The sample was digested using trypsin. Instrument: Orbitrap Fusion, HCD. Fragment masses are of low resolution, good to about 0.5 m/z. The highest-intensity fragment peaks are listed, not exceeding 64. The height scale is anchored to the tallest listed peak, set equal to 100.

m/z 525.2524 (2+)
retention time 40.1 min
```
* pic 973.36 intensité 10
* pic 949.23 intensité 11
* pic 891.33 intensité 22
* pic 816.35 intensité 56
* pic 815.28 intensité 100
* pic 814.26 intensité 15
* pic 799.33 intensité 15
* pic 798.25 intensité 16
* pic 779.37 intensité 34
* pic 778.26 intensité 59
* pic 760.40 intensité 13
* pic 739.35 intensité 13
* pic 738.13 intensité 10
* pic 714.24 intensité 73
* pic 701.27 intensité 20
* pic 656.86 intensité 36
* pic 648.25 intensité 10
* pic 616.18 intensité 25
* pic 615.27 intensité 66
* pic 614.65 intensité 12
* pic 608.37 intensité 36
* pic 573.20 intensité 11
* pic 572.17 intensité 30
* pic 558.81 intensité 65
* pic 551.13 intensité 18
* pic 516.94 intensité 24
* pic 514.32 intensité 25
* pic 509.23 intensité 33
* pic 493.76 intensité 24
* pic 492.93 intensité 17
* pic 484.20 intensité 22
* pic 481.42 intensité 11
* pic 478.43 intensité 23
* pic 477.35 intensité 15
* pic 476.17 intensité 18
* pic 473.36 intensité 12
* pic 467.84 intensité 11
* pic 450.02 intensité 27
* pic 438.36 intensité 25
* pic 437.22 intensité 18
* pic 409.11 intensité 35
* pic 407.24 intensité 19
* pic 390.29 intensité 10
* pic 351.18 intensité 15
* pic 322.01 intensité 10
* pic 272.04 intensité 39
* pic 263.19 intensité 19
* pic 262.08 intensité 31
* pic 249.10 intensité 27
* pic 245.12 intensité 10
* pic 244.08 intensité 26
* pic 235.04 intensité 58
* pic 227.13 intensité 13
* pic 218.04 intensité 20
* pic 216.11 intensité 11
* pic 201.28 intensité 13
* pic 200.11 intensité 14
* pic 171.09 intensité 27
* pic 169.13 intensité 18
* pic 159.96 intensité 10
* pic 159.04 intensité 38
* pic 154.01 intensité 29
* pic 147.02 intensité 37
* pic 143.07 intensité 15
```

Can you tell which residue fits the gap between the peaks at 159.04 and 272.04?
That is a gap of 113.00, so it matches leucine or isoleucine (L/I) (residue mass 113.08).

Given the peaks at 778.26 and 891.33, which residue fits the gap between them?
Measured gap 113.07 versus residue mass 113.08: a match to leucine or isoleucine (L/I).

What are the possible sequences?
1) TGLYTYGM[Oxidation]K (confidence 99%)

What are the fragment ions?
ion	m/z
y5	615.27
y6	778.26
b3	272.04
b2	159.04
y1	147.02
y6 isotope	779.37
a3	244.08
y5 isotope	616.18
y4	514.32
y7	891.33
y3	351.18

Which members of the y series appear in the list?
y1, y3, y4, y5, y6 and y7.

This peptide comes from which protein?
DUF4261 domain-containing protein (HMPREF0389_01159, D6GSS2), residues 186 to 194.

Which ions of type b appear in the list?
b2 and b3.